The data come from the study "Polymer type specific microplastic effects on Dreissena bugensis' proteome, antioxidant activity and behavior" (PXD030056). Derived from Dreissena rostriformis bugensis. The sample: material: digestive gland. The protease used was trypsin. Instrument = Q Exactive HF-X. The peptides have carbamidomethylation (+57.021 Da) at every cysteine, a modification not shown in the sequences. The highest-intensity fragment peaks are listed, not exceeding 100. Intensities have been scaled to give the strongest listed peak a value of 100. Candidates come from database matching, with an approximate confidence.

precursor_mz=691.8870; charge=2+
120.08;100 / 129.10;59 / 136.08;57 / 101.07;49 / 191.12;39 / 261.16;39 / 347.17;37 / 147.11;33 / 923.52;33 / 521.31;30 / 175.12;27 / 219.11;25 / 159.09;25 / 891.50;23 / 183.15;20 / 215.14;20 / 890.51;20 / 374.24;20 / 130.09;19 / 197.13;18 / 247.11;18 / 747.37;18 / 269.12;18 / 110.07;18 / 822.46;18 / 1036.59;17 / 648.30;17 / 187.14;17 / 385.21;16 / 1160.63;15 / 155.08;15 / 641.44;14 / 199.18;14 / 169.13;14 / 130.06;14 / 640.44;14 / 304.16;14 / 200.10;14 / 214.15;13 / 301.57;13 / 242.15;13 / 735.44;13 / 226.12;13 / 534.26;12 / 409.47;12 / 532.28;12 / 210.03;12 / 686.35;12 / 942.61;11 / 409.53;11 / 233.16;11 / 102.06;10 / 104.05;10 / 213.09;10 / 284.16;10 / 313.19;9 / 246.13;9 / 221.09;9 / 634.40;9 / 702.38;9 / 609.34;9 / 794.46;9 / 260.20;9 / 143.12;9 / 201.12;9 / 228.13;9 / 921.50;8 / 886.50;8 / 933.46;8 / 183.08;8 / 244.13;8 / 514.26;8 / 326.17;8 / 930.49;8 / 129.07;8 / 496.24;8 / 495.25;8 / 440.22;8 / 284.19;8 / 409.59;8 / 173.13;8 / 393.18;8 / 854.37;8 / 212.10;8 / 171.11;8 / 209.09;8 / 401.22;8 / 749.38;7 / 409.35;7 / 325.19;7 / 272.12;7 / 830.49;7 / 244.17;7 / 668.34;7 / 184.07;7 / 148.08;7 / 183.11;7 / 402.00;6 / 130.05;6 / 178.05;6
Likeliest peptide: FAQLTSTIFLNK (near certain)
Calculated monoisotopic mass: 1381.7606 Da | Precursor mass error: -0.8 ppm | Intensity explained: 38% | Protein match: Phosphoglucomutase (DPMN_117174, A0A9D4KQ52) | Protein positions: 105-116 | Measured neutral mass: 1381.759 Da | Order not shown by the fragments: F1-A2
Marked peaks:
101.07,immonium Q
120.08,immonium F
129.10,y1-18
130.09,y1-17
147.11,y1
191.12,a2
219.11,b2
244.13,y2-17
261.16,y2
313.19,int AQL
347.17,b3
374.24,y3
521.31,y4
609.34,y11-18^2+
634.40,y5
735.44,y6
749.38,b7
822.46,y7
923.52,y8
1036.59,y9